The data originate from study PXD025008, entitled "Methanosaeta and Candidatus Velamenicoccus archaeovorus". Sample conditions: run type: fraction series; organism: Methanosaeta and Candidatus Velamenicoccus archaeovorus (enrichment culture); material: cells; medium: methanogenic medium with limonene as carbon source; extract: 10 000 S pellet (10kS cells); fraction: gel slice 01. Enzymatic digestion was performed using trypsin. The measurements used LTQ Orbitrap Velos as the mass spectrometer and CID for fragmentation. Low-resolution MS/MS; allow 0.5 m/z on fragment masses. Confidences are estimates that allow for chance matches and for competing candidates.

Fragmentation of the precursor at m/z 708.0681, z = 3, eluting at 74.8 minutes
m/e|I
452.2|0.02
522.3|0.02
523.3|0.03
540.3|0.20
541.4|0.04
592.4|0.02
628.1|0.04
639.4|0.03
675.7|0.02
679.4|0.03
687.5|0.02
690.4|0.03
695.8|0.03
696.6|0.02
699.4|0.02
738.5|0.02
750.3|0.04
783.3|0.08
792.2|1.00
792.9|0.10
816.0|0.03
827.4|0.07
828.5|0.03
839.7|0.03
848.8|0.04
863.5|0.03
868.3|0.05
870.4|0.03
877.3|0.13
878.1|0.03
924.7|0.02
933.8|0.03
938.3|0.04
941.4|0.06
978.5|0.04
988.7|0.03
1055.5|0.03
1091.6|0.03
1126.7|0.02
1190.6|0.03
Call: GAQLGLPPSLFTINPQDIIK
Est. probability: 90%
Formula: C98H160N24O28
Monoisotopic mass: 2121.1834 Da
Mass error: -0.4 ppm
Bond coverage: 4 of 19
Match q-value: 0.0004
Precursor neutral mass: 2121.182 Da
Order taken from the database: G1-L4, P7-I13, N14-K20
Assigned peaks:
mz,ion
522.3,b6-H2O+
523.3,b6-NH3+
540.3,b6+
792.2,y14++
827.4,y7+
828.5,y7+ iso1
848.8,y15++
877.3,y16++